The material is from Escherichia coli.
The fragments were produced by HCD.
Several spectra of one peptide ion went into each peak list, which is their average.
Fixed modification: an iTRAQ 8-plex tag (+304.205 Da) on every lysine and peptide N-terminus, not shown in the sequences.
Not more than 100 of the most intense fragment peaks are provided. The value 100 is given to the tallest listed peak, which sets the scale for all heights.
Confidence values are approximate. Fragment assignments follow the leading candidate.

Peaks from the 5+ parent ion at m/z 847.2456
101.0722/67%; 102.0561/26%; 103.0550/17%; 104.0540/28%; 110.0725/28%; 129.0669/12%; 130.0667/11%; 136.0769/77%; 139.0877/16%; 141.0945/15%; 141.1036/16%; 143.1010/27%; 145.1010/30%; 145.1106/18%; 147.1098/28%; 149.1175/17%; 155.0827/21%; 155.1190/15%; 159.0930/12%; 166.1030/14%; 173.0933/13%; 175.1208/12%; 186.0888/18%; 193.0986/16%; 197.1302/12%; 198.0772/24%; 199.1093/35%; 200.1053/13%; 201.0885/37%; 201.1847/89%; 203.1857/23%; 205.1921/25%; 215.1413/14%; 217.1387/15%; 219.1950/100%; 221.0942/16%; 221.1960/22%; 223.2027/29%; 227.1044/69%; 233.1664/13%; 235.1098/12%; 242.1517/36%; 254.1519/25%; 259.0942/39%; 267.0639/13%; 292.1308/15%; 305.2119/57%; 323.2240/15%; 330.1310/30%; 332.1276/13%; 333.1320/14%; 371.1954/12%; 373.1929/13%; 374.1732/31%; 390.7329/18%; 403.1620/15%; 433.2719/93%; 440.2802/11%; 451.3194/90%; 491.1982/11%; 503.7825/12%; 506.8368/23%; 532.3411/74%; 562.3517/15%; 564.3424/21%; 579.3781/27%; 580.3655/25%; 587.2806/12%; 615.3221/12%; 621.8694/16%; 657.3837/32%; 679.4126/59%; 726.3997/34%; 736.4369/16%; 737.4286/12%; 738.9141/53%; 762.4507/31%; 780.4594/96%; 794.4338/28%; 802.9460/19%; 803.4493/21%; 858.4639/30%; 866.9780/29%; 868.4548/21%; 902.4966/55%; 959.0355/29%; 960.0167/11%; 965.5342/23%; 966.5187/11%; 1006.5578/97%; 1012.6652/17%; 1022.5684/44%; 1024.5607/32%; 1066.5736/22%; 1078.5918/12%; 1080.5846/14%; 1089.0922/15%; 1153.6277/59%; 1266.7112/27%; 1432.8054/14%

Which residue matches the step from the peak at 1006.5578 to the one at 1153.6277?
Delta = 147.0699; match: phenylalanine (F) (residue mass 147.0684).

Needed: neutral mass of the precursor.
From (m/z − 1.00728) × 5 we get 4231.192 Da.

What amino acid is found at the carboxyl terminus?
Residue: lysine (K).

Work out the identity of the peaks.
451.3194: y1, 580.3655: y2, 1012.6652: y3, 506.8368: y3^2, 621.8694: y5^2, 657.3837: y6^2, 738.9141: y7^2, 802.9460: y8^2, 866.9780: y9^2, 902.4966: y10^2, 959.0355: y11^2, 1024.5607: y12^2, 433.2719: b1, 532.3411: b2, 679.4126: b3, 780.4594: b4, 1006.5578: b6, 1153.6277: b7, 1266.7112: b8, 562.3517: y2-H2O, 794.4338: y8-NH3^2, 858.4639: y9-NH3^2, 762.4507: b4-H2O, 173.0933: internal AE-CO, 186.0888: internal QG, 193.0986: internal GY-CO, 199.1093: internal TP, 200.1053: internal AQ, 201.0885: internal AE, 221.0942: internal GY, 227.1044: internal PE, 235.1098: internal YA, 242.1517: internal LQ, 259.0942: internal EE, 292.1308: internal QY, 330.1310: internal AEE, 371.1954: internal EIQ, 373.1929: internal IQM, 374.1732: internal PEF, 615.3221: internal PEFLQ, 101.0722: Q immonium, 102.0561: E immonium, 104.0540: M immonium, 136.0769: Y immonium, 305.2119: intact tag, 803.4493: y8^2 13C

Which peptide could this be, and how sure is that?
QVFTPEFLQGYAEEIQMLAQQYADDKEK
Certainty: 99%
Lower-ranked matches: none